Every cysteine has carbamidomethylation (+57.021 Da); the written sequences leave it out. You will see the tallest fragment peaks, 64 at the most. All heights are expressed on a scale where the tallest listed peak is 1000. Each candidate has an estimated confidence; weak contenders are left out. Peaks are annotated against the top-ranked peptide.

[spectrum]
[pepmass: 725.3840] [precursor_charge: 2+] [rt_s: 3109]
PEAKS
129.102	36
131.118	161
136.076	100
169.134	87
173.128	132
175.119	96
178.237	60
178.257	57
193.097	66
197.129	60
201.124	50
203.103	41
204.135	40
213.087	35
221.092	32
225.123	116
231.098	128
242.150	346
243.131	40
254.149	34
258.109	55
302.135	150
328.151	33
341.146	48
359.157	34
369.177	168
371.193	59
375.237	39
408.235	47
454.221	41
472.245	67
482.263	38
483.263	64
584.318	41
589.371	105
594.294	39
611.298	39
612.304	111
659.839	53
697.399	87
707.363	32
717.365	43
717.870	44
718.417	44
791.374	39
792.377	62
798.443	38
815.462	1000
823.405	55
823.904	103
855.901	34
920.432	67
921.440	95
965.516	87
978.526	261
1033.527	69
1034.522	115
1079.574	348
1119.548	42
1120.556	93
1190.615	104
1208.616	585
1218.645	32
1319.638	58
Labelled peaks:
* 175.119 = y1 +R
* 375.237 = y3 +VT
* 589.371 = y5 +TI
* 718.417 = y6 +E
* 815.462 = y7 +P
* 408.235 = y7^2
* 978.526 = y8 +Y
* 1079.574 = y9 +T
* 1208.616 = y10 +E
* 242.150 = b2 +LQ
* 371.193 = b3 +E
* 472.245 = b4 +T
* 798.443 = y7-NH3
* 1190.615 = y10-H2O
* 1319.638 = y11-NH3
* 659.839 = y11-H2O^2
* 225.123 = b2-NH3
* 173.128 = internal VT-CO
* 201.124 = internal VT
* 203.103 = internal ET-CO
* 213.087 = internal ET-H2O
* 231.098 = internal ET
* 258.109 = internal QE
* 328.151 = internal PET
* 341.146 = internal QET-H2O
* 359.157 = internal QET
* 136.076 = Imm-Y
Plausible peptides:
1. LQETYPETIVTR [99%]
Formula: C64H104N16O22 | Theoretical neutral mass: 1448.7511 Da | Explained intensity: 62% | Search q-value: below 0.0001 | Order not shown by the fragments: L1-Q2, T8-I9, V10-T11

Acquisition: The material is from Moorella thermoacetica ATCC 39073. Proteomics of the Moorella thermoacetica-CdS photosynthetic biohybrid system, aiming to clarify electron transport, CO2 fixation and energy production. Sample conditions: strain: ATCC 39073. The digest was prepared with trypsin. Instrument = Orbitrap Fusion Lumos; fragmentation = HCD.